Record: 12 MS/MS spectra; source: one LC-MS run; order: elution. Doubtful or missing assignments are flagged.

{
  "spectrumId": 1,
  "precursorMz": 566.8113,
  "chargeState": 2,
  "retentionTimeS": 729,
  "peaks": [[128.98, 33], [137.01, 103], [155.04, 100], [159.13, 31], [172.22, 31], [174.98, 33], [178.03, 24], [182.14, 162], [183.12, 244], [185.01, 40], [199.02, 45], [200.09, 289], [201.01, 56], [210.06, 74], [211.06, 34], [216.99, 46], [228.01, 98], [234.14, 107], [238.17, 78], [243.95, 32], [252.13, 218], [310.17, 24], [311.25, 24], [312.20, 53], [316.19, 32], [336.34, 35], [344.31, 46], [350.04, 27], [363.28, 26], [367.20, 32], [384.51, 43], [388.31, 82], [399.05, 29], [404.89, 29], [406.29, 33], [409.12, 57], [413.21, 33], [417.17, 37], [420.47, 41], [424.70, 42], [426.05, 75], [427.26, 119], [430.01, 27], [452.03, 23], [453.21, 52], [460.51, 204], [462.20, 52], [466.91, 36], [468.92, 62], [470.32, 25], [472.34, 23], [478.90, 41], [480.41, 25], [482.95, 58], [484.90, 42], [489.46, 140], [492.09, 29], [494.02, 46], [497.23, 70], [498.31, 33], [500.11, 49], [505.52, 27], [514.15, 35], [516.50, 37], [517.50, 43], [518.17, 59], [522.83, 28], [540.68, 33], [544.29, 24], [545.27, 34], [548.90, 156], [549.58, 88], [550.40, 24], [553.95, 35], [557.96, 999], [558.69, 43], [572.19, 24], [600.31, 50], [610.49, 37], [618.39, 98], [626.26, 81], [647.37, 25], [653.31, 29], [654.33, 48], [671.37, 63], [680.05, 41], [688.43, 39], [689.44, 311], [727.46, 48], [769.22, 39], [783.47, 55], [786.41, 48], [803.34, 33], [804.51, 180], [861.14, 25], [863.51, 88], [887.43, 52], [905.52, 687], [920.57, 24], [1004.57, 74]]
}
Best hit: QVTDAETK(+8)PK(+8)
Reliability: 99%
Formula: C35[13C]12H81N9[15N]4O18 | Error: -2.3 ppm | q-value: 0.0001 | Order taken from the database: none
Peaks accounted for: y1 at 155.04 | a2 at 200.09 | b2-18 at 210.06 | b2 at 228.01 | y2-18 at 234.14 | y2 at 252.13 | b3-18 at 311.25 | b3-17 at 312.20 | y3 at 388.31 | b4-17 at 427.26 | y4-17 at 472.34 | y4 at 489.46 | b5-18 at 497.23 | prec-18^2 at 557.96 | y5 at 618.39 | b6-18 at 626.26 | y6-18 at 671.37 | y6 at 689.44 | y7-18 at 786.41 | y7 at 804.51 | b8-18 at 863.51 | y8 at 905.52 | y9 at 1004.57

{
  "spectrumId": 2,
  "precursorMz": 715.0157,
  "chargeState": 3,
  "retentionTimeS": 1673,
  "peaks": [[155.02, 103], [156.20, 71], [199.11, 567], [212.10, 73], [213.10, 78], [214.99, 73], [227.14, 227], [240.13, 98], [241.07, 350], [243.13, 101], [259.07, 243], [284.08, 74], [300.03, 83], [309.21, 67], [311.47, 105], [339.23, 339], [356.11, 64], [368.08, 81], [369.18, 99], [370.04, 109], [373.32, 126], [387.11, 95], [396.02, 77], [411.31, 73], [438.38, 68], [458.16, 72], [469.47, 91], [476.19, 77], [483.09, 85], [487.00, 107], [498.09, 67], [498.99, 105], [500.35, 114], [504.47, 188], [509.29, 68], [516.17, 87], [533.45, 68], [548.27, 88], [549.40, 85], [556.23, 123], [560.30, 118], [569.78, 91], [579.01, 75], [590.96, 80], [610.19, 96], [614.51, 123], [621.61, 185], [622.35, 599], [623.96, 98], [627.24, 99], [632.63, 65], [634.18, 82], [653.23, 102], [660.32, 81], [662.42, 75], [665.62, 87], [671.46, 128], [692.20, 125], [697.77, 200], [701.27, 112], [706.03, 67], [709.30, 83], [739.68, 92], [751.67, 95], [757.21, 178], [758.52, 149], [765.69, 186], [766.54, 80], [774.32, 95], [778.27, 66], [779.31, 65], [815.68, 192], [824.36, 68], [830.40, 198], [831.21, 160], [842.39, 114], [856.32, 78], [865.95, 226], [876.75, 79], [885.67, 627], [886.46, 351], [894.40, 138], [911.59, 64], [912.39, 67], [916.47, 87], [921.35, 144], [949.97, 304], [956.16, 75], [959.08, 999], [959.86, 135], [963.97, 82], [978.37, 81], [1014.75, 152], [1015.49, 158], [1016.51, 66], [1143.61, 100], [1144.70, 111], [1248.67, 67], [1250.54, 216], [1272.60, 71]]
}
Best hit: ILEQEEEEEQAGK(+8)PGEPSK(+8)
Reliability: 99%
Formula: C77[13C]12H143N19[15N]4O37 | Error: -2.2 ppm | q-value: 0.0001 | Order taken from the database: Q10-G12, P14-E16, P17-S18
Peaks accounted for: y1 at 155.02 | a2 at 199.11 | b2 at 227.14 | y3 at 339.23 | b3 at 356.11 | y6 at 622.35 | y13^2 at 701.27 | prec-18^3 at 709.30 | y7 at 758.52 | y15^2 at 830.40 | y16-18^2 at 885.67 | y17-18^2 at 949.97 | y17^2 at 959.08 | y10 at 1014.75 | y18^2 at 1015.49 | y11 at 1143.61 | y12 at 1272.60

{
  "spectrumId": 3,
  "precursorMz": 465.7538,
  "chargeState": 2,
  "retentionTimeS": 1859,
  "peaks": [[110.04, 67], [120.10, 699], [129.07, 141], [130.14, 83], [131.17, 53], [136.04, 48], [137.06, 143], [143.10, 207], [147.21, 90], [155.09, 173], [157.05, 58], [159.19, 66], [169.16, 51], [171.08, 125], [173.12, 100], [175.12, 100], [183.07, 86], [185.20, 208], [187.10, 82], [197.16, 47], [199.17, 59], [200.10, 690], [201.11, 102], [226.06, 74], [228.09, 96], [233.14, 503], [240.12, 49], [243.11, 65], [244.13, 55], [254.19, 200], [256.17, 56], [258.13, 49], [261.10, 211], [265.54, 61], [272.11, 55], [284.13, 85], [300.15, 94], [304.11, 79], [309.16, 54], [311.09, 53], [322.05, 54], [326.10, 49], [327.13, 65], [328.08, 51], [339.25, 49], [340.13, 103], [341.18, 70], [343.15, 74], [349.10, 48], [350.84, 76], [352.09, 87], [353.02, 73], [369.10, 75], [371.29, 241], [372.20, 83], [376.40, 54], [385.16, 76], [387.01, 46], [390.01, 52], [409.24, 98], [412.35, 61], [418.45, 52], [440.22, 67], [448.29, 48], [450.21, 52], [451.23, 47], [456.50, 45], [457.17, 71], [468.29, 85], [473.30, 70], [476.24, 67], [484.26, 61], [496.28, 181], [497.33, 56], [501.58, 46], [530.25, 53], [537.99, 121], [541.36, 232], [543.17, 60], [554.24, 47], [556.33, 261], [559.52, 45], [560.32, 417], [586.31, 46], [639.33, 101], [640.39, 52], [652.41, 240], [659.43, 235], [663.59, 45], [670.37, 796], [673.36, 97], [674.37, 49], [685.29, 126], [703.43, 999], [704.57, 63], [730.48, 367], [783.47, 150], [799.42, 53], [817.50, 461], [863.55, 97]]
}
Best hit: FIEGISEK(+8)
Reliability: 99%
Formula: C36[13C]6H67N7[15N]2O14 | Error: -2.0 ppm | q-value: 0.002 | Order taken from the database: none
Peaks accounted for: y1-18 at 137.06 | y1 at 155.09 | a2 at 233.14 | b2 at 261.10 | y2 at 284.13 | y3 at 371.29 | y4 at 484.26 | y5 at 541.36 | b5 at 560.32 | y6 at 670.37 | y7 at 783.47

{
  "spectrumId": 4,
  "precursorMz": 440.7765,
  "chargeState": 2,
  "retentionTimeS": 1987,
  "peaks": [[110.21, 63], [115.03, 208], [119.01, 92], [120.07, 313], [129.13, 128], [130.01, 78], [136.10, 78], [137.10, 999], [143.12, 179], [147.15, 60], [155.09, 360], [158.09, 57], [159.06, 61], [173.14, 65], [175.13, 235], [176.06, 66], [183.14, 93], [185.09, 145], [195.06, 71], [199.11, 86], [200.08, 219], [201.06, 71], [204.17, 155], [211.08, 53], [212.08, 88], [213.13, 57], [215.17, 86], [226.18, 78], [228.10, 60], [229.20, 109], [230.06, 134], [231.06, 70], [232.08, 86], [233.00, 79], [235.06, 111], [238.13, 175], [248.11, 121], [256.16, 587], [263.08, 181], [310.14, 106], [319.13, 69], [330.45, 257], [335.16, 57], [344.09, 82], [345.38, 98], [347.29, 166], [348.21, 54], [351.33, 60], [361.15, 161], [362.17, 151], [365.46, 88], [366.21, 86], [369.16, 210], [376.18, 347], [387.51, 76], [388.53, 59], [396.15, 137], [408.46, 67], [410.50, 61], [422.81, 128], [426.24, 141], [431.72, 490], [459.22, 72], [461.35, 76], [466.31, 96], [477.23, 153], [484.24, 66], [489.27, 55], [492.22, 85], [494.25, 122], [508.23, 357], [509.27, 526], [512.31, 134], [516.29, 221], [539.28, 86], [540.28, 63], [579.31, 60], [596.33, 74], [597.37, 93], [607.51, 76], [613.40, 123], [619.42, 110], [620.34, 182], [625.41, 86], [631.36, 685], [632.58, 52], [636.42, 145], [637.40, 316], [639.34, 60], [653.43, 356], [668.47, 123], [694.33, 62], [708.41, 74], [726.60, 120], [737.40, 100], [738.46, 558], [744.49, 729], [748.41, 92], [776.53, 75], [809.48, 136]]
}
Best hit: K(+8)IDFLTK(+8)
Reliability: 99%
Formula: C29[13C]12H69N5[15N]4O11 | Error: -1.8 ppm | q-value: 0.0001 | Order taken from the database: none
Peaks accounted for: immonium F at 120.07 | y1-18 at 137.10 | y1 at 155.09 | b2-18 at 232.08 | y2-18 at 238.13 | y2 at 256.16 | b3-18 at 347.29 | y3 at 369.16 | prec-18^2 at 431.72 | a4 at 484.24 | b4-18 at 494.25 | b4 at 512.31 | y4 at 516.29 | b5 at 625.41 | y5 at 631.36 | b6-18 at 708.41 | y6 at 744.49

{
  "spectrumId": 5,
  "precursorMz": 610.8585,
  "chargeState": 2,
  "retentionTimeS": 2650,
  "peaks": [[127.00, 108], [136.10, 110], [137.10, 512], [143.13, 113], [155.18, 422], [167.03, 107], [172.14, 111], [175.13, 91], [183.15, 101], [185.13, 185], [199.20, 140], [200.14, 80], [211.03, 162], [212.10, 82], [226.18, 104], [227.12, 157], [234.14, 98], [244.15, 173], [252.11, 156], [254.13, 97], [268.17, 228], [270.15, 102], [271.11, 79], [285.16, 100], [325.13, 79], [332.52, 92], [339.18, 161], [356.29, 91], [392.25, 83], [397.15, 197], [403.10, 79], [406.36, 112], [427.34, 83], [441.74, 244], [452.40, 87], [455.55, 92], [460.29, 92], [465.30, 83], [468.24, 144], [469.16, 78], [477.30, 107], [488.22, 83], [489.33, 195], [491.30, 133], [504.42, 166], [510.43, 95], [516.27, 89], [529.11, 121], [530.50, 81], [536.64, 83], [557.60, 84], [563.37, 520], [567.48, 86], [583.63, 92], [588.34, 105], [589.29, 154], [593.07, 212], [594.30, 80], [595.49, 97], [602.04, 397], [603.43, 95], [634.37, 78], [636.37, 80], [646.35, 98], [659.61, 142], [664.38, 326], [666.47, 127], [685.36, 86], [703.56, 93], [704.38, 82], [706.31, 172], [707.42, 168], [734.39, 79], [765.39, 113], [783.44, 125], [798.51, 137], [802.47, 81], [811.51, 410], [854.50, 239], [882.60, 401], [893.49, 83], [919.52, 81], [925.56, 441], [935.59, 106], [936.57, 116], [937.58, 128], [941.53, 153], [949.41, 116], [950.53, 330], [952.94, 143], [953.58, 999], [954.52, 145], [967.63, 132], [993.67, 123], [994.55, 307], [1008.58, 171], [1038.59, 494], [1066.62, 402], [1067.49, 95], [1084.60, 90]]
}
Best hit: R(+10)IPADTFAALK(+8)
Reliability: 99%
Formula: C43[13C]12H91N9[15N]6O15 | Error: -1.6 ppm | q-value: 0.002 | Order taken from the database: R1-I2, P3-D5
Peaks accounted for: y1-18 at 137.10 | y1 at 155.18 | y2 at 268.17 | y3 at 339.18 | b5 at 563.37 | prec-18^2 at 602.04 | b6 at 664.38 | b7 at 811.51 | b8 at 882.60 | b9-18 at 935.59 | b9-17 at 936.57 | y9 at 941.53 | b9 at 953.58 | b9 M+1 at 954.52 | b10 at 1066.62 | b10 M+1 at 1067.49

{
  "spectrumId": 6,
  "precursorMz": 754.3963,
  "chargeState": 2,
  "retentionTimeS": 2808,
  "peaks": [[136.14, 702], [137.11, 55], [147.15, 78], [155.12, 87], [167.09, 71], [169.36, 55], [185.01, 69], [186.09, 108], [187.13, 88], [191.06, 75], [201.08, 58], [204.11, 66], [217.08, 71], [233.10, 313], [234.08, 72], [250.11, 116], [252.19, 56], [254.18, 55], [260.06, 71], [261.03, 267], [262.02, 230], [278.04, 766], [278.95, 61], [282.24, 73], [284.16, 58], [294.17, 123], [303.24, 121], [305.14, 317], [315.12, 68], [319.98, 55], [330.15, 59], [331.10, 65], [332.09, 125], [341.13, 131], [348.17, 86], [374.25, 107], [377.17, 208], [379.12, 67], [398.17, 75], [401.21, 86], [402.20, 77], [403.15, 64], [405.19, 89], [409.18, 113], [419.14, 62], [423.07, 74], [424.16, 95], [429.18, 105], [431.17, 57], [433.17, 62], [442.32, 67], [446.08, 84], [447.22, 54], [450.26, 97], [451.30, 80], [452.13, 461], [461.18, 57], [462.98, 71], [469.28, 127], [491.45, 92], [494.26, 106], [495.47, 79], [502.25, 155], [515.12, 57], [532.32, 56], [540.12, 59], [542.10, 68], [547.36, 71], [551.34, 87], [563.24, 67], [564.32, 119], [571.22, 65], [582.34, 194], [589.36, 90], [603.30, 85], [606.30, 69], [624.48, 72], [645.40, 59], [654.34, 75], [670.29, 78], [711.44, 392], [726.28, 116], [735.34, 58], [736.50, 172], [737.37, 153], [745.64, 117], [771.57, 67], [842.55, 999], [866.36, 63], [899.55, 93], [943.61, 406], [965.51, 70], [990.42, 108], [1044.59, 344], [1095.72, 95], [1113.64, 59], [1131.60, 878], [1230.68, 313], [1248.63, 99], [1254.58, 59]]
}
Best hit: YNVSTTPYLQSVK(+8)
Reliability: 99%
Formula: C62[13C]6H106N14[15N]2O22 | Error: -1.9 ppm | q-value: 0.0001 | Order taken from the database: Y1-N2, P7-Y8
Peaks accounted for: y1 at 155.12 | a2 at 250.11 | y2 at 254.18 | b2-18 at 260.06 | b2-17 at 261.03 | b2 at 278.04 | y3 at 341.13 | b3 at 377.17 | y4 at 469.28 | b5-18 at 547.36 | y5-18 at 564.32 | y5 at 582.34 | a7 at 735.34 | prec-18^2 at 745.64 | y7 at 842.55 | y8 at 943.61 | y9 at 1044.59 | y10-18 at 1113.64 | y10 at 1131.60 | y11 at 1230.68 | b11 at 1254.58

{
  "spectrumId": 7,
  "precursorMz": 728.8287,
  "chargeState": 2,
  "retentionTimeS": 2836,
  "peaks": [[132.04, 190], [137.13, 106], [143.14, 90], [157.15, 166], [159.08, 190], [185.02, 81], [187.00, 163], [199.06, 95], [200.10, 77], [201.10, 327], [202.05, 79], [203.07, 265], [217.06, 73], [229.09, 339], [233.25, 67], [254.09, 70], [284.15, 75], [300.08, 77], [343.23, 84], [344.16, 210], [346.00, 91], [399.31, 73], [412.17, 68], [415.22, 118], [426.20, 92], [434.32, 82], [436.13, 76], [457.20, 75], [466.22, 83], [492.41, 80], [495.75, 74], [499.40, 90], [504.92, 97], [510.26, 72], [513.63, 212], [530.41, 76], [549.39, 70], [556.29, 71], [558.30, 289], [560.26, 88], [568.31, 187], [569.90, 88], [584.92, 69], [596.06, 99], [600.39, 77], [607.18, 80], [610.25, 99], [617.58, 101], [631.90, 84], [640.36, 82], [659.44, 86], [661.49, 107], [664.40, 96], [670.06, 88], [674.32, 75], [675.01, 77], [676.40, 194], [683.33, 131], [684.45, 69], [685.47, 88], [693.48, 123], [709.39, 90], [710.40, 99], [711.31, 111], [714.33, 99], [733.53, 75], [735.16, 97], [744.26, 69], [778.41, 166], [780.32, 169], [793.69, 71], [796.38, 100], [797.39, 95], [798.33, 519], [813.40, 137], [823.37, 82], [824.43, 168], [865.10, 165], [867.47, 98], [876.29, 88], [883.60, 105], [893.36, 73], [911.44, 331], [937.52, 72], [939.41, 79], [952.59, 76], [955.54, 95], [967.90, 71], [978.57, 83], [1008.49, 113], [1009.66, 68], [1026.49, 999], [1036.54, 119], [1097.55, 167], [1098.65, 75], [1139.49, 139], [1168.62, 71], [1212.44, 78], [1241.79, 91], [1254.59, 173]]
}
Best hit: SDNK(+8)DDDIDIDAI
Reliability: 99%
Formula: C52[13C]6H93N13[15N]2O28 | Error: -1.9 ppm | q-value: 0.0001 | Order taken from the database: D2-D5, D11-A12
Peaks accounted for: y1 at 132.04 | b2-18 at 185.02 | b2 or y2 at 203.07 | b3-17 at 300.08 | b4-17 at 436.13 | b5 at 568.31 | y6 at 659.44 | b6 at 683.33 | b6 M+1 at 684.45 | y12^2 at 685.47 | b7-18 at 780.32 | b7 at 798.33 | b8-18 at 893.36 | b8 at 911.44 | b9-18 at 1008.49 | b9-18 M+1 at 1009.66 | b9 at 1026.49 | b10 at 1139.49 | y11 or b11 at 1254.59

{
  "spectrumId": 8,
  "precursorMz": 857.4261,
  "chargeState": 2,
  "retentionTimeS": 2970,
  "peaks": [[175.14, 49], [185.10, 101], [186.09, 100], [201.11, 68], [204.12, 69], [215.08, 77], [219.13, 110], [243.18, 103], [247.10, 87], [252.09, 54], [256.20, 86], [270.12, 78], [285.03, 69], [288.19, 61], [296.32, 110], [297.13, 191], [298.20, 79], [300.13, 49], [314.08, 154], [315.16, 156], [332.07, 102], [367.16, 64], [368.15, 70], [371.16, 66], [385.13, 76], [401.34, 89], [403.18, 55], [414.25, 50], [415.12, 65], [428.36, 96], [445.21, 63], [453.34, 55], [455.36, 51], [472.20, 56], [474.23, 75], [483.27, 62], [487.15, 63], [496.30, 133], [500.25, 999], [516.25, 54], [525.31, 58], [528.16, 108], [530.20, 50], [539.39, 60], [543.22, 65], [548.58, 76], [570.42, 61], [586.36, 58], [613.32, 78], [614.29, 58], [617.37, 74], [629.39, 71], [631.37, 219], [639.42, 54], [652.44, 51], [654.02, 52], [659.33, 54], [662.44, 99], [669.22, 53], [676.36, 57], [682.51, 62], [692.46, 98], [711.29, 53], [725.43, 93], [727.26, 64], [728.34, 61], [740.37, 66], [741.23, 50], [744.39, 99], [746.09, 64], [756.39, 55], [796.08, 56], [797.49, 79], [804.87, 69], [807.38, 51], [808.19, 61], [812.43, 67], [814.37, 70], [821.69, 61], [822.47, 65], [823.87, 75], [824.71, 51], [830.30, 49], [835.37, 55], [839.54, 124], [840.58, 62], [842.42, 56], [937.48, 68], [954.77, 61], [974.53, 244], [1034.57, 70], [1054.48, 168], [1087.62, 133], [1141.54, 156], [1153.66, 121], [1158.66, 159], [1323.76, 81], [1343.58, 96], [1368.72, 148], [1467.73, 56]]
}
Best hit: no peptide assigned

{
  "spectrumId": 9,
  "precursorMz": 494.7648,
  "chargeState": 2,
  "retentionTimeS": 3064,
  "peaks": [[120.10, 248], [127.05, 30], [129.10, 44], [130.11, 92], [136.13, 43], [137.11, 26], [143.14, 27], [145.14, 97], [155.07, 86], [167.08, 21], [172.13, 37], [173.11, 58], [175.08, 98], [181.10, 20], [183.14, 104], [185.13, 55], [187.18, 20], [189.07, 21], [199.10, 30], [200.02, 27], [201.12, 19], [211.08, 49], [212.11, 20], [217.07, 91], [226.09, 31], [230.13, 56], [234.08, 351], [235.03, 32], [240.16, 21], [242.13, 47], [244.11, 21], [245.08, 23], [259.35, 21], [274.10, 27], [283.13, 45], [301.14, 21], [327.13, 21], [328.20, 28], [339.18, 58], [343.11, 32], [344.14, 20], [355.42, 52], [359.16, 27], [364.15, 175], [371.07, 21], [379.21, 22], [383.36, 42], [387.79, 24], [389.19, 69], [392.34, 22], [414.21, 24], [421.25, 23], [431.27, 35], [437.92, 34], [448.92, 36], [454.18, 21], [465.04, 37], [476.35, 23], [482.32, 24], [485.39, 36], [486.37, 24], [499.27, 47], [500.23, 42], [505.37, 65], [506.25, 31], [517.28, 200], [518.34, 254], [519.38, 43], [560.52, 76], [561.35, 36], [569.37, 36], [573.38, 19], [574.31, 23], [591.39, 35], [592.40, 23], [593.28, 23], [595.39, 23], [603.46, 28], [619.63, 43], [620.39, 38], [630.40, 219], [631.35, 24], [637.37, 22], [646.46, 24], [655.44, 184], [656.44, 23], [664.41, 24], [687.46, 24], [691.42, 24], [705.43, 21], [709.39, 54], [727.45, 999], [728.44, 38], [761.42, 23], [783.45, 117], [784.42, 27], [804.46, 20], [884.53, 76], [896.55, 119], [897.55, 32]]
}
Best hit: NFPLQFGR(+10)
Reliability: 99%
Formula: C40[13C]6H67N9[15N]4O11 | Error: -1.5 ppm | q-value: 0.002 | Order taken from the database: N1-F2
Peaks accounted for: immonium F at 120.10 | y1-18 at 167.08 | y1 at 185.13 | a2 at 234.08 | y2 at 242.13 | b2-18 at 244.11 | b2-17 at 245.08 | b3 at 359.16 | y6^2 at 364.15 | y3 at 389.19 | y4 at 517.28 | y5 at 630.40 | y5 M+1 at 631.35 | y6 at 727.45 | y6 M+1 at 728.44 | b7 at 804.46

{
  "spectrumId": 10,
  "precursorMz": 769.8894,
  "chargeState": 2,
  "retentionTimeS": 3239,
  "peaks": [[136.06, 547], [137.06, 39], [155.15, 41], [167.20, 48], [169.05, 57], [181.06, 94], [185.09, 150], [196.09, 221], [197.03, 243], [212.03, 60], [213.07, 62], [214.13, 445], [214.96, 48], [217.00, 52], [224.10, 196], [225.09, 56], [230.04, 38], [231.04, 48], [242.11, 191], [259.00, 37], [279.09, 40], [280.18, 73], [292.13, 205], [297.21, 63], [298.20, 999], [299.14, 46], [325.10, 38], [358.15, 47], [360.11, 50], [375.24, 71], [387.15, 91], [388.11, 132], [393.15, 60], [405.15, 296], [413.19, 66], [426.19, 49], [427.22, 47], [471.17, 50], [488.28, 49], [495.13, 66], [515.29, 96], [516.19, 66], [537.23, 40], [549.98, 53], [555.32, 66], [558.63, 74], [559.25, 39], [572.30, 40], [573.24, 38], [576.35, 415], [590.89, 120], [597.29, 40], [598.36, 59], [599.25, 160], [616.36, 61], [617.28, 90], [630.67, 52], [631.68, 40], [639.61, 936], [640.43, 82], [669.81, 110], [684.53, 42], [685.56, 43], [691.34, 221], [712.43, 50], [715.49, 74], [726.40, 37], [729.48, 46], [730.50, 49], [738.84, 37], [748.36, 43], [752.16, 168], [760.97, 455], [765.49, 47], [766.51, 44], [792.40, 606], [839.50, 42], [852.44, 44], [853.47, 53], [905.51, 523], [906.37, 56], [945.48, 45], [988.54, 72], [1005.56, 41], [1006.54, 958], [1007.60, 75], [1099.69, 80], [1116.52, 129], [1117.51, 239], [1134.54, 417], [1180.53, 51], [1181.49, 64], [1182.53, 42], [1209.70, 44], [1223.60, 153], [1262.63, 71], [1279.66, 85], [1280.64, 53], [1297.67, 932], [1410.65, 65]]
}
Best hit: QLYQTLTDYDIR(+10)
Reliability: 99%
Formula: C62[13C]6H105N13[15N]4O23 | Error: -0.6 ppm | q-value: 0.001 | Order taken from the database: none
Peaks accounted for: immonium Y at 136.06 | y1-18 at 167.20 | y1 at 185.09 | a2 at 214.13 | b2-18 at 224.10 | b2 at 242.11 | y2-18 at 280.18 | y2 at 298.20 | b3-18 at 387.15 | b3-17 at 388.11 | b3 at 405.15 | y3 at 413.19 | b4-18 at 515.29 | y4 at 576.35 | b5-18 at 616.36 | b5-17 at 617.28 | y5 at 691.34 | b6-18 at 729.48 | prec-18^2 at 760.97 | y6 at 792.40 | y7 at 905.51 | y7 M+1 at 906.37 | b8-18 at 945.48 | y8-18 at 988.54 | y8 at 1006.54 | y8 M+1 at 1007.60 | y9-18 at 1116.52 | y9-17 at 1117.51 | y9 at 1134.54 | b10-18 at 1223.60 | y10-18 at 1279.66 | y10 at 1297.67 | y11 at 1410.65

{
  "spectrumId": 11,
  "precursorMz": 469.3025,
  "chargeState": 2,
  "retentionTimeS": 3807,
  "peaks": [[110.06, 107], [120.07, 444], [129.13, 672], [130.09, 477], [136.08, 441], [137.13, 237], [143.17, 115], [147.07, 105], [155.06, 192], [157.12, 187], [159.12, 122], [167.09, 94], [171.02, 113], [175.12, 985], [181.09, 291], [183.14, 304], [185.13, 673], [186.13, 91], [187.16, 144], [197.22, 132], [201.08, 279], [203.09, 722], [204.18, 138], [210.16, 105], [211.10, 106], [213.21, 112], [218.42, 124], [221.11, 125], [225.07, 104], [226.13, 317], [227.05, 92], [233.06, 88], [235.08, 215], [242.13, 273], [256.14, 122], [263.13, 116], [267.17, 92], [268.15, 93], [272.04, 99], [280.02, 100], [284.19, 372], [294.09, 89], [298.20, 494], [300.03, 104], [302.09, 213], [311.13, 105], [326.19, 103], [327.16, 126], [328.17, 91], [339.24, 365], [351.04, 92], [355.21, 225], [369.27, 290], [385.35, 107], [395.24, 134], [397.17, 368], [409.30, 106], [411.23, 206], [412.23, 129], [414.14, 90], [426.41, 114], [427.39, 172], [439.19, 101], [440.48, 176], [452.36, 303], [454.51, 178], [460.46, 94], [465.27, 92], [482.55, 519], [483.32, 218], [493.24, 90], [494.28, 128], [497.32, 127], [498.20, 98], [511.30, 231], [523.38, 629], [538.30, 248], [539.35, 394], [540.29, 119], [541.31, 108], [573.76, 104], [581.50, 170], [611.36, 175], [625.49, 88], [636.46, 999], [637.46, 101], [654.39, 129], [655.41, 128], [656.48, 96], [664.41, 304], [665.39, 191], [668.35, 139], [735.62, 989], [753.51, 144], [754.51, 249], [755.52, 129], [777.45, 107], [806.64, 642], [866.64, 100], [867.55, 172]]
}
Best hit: MAVLALLAK(+8)
Reliability: 99%
Formula: C37[13C]6H80N8[15N]2O10S | Error: -1.8 ppm | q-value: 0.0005 | Order taken from the database: none
Peaks accounted for: y1 at 155.06 | a2 at 175.12 | b2-18 at 185.13 | b2 at 203.09 | y2 at 226.13 | b3-18 at 284.19 | b3 at 302.09 | y3 at 339.24 | y4 at 452.36 | prec-18^2 at 460.46 | y5 at 523.38 | y6 at 636.46 | y6 M+1 at 637.46 | y7 at 735.62 | y8 at 806.64

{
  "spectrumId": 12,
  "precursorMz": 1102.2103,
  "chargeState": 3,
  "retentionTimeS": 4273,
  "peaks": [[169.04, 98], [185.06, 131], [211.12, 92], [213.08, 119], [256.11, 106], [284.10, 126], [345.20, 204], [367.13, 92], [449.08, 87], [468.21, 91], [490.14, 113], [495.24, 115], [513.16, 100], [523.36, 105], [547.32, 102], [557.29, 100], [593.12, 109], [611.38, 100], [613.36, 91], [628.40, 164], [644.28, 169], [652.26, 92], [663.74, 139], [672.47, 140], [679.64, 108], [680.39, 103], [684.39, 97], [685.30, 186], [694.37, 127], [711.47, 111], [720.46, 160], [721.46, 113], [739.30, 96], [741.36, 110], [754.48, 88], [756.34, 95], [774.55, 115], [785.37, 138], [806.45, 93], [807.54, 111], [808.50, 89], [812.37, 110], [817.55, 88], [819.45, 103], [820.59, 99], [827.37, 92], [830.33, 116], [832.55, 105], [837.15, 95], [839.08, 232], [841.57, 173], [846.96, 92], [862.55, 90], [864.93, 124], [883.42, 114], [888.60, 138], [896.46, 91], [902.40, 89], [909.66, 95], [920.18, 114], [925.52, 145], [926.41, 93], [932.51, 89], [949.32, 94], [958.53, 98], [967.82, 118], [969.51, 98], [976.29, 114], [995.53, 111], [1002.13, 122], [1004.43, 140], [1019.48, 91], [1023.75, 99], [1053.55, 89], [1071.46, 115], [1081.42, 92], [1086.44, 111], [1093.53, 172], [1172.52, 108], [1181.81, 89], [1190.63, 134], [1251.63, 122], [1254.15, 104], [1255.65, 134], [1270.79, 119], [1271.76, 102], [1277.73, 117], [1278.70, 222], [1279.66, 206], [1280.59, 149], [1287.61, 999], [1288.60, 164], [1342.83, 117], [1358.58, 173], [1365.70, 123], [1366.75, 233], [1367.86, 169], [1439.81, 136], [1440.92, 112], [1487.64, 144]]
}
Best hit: unassigned

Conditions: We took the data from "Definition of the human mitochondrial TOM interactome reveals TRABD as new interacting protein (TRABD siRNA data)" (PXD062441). Species: Homo sapiens. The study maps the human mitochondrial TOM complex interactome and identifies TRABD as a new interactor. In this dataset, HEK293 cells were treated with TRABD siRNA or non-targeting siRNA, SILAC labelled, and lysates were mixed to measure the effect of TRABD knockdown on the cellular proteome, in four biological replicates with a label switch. SILAC-labelled HEK293 Flp-In T-REx cells, siRNA knockdown for 72 h, equal lysate amounts mixed, urea lysis, reduction/alkylation, tryptic in-solution digestion; Vanquish Neo UHPLC coupled to Orbitrap Ascend Tribrid. Sample details: strain: HEK293 Flp-In T-REx; material: whole cell lysate; medium: SILAC DMEM high glucose with 10% dialyzed FBS; time: 72 h after siRNA transfection; silac mix: TRABD siRNA versus non-targeting siRNA. The proteins were cleaved with trypsin. The instrument in this experiment was Orbitrap Ascend; ions were fragmented by HCD. Fragment m/z values are accurate only to about 0.5.